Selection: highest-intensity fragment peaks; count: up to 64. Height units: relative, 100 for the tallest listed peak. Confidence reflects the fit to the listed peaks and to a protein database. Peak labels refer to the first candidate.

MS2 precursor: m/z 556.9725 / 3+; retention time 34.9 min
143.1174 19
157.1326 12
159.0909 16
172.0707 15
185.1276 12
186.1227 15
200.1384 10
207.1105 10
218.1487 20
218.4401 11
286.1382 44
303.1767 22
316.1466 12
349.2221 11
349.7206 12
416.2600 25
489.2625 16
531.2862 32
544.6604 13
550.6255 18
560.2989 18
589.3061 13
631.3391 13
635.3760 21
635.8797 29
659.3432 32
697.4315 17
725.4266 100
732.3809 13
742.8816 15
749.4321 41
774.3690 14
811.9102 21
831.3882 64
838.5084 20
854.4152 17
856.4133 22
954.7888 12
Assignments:
mz,ion
303.18,y_3 +GAR
416.26,y_4 +I
531.29,y_5 +D
659.34,y_7 +GA
774.37,y_8 +D
831.39,y_9 +G
185.13,b_2 +AL
725.43,b_7
838.51,b_8 +I
157.13,a_2
697.43,a_7
286.14,IGD internal
Rank 1: ALIRDGVIGDGADIGAR
Conf.: 0.99
Modifications: none; Chemical formula: C70H121N23O24; Calculated monoisotopic mass: 1667.8955 Da; Error: +0.1 ppm; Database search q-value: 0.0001; Protein's organism: Mycolicibacterium smegmatis; Residues whose order the peaks leave open: A1-L2, I3-V7, G11-A12, G15-R17

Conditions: Organism: Mycolicibacterium smegmatis. Sample conditions: material: cells; genotype: ApeB-FLAG; treatment: anhydrotetracycline induction; dose: 10 ng/mL anhydrotetracycline; time: stationary phase (24 h); medium: Middlebrook 7H9 with 0.2% glycerol and 0.05% Tween 80; extract: anti-FLAG immunoprecipitation eluate. Protein cleavage by trypsin. The mass spectrometer used was Orbitrap Fusion Lumos, with HCD as the fragmentation method.